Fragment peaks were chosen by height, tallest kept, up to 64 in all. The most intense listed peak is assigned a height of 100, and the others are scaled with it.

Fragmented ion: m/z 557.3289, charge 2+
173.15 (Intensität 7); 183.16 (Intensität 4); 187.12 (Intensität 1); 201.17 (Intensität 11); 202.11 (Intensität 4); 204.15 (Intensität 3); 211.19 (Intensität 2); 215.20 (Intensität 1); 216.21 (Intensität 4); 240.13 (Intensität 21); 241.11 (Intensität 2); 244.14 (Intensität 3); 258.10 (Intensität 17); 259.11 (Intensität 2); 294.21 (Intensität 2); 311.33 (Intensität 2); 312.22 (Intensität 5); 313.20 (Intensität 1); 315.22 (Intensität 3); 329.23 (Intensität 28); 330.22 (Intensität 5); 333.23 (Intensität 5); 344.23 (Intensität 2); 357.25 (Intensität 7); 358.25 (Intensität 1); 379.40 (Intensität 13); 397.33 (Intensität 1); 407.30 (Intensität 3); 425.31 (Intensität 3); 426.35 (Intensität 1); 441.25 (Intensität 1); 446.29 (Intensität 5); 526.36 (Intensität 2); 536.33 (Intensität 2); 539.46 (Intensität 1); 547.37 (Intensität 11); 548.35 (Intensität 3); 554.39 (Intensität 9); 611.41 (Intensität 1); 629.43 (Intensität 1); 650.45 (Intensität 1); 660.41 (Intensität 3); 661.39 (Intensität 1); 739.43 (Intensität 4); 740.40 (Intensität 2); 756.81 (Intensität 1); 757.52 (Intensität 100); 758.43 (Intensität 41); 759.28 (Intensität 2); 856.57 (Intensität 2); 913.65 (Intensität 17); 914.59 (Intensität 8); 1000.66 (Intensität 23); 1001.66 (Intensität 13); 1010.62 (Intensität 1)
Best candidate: ISGVPITIEGK (prob. 99%)
Modified residues: none | Molecular formula: C50H88N12O16 | Mass error: -0.8 ppm | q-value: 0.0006 | Measured neutral mass: 1112.643 Da
Fragment ions: 173.15: a2 | 183.16: b2-H2O | 201.17: b2 | 204.15: y2 | 240.13: b3-H2O | 258.10: b3 | 315.22: y3-H2O | 329.23: a4 | 333.23: y3 | 357.25: b4 | 358.25: b4 isotope | 379.40: y7++ | 446.29: y4 | 547.37: y5 | 660.41: y6 | 661.39: y6 isotope | 739.43: y7-H2O | 757.52: y7 | 758.43: y7 isotope | 913.65: y9 | 914.59: y9 isotope | 1000.66: y10 | 1001.66: y10 isotope

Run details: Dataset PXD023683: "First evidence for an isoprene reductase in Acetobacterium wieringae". The sample: organism: enrichment culture (Acetobacterium wieringae and Comamonas sp.); material: cells; medium: H2/bicarbonate minimal medium; treatment: isoprene; time: 10 days. The protease used was trypsin. Which instrument and fragmentation? Orbitrap Fusion Lumos and HCD. Low-resolution MS/MS; allow 0.5 m/z on fragment masses.